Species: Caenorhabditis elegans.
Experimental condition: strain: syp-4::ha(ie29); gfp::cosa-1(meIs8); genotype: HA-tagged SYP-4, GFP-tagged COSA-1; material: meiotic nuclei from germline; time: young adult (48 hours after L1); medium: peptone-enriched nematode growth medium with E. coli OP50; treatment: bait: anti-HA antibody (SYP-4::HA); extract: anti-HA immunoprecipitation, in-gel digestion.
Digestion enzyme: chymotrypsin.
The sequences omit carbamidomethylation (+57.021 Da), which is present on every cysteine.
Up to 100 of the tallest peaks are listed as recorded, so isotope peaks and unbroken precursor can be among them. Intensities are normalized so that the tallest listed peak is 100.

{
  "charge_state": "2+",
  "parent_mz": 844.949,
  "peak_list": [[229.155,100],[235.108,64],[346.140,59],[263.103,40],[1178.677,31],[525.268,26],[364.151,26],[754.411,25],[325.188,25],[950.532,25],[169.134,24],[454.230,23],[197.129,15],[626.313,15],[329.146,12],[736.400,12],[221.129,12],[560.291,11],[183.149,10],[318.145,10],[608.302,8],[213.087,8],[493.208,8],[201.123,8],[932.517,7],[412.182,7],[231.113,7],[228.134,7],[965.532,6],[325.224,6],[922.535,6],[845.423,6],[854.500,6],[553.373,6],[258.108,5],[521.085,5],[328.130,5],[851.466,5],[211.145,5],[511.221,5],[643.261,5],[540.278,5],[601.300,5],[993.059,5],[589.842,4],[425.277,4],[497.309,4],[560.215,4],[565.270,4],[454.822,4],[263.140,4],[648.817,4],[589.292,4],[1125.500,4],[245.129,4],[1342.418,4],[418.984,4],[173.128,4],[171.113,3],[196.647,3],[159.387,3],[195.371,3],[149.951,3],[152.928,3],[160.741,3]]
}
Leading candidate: DFTFPVQEATKPVPL 0.99
Molecular formula: C80H121N17O23 | Monoisotopic mass: 1687.8821 Da | Share of listed intensity explained: 67% | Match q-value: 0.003 | Protein: tRNA-dihydrouridine(47) synthase [NAD(P)(+)] (CELE_Y37E11B.5, Q9TYN2) | Taxon: Caenorhabditis elegans | Measured neutral mass: 1687.883 Da
Peaks accounted for: internal PV-CO at 169.13 | internal PV at 197.13 | y2-H2O at 211.15 | internal VQ at 228.13 | y2 at 229.16 | a2 at 235.11 | internal FP at 245.13 | internal QE at 258.11 | b2 at 263.10 | internal PVQ at 325.19 | internal KPV at 325.22 | internal QEA at 329.15 | b3-H2O at 346.14 | b3 at 364.15 | y4 at 425.28 | internal PVQE at 454.23 | b4-H2O at 493.21 | b4 at 511.22 | internal PVQEA at 525.27 | y5 at 553.37 | y11 2+ at 589.84 | internal PVQEAT at 626.31 | y8 at 854.50 | y9-NH3 at 965.53 | y11 at 1178.68